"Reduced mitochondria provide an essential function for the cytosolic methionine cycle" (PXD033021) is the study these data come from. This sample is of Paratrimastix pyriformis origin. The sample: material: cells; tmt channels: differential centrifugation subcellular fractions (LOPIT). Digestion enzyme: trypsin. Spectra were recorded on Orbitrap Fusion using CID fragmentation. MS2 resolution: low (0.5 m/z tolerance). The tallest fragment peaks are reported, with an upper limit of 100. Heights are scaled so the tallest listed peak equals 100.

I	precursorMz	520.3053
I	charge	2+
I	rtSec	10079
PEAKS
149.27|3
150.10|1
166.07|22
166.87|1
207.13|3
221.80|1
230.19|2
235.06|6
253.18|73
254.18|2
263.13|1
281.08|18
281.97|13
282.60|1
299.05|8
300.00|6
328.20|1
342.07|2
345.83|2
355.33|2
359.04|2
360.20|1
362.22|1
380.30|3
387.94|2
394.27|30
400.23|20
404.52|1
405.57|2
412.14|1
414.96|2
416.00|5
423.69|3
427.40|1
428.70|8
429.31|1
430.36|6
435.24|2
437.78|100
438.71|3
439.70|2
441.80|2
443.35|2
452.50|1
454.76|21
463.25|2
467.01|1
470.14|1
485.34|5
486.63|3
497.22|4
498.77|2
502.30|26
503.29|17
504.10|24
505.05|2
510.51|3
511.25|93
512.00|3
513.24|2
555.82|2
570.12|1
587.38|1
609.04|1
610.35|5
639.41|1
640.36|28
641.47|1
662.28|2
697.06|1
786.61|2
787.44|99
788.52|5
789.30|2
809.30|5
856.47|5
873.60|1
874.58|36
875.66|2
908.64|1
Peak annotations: 166.07 [y1], 235.06 [y2-H2O], 253.18 [y2], 400.23 [y3], 430.36 [b2], 511.25 [precursor-H2O 2+], 610.35 [y5], 640.36 [b4], 641.47 [b4 iso1], 787.44 [b5], 788.52 [b5 iso1], 856.47 [b6-H2O], 874.58 [b6], 875.66 [b6 iso1]
Likeliest peptide: (tmt)-LSPLFSF (0.99)
PTMs: a TMT 6/10/11-plex tag on the N-terminus
Elemental formula: C49[13C]4H79N8[15N]O12
Mass error: +0.7 ppm
Share of listed intensity explained: 51%
Cleavages seen: 4 of 6
Organism: Paratrimastix pyriformis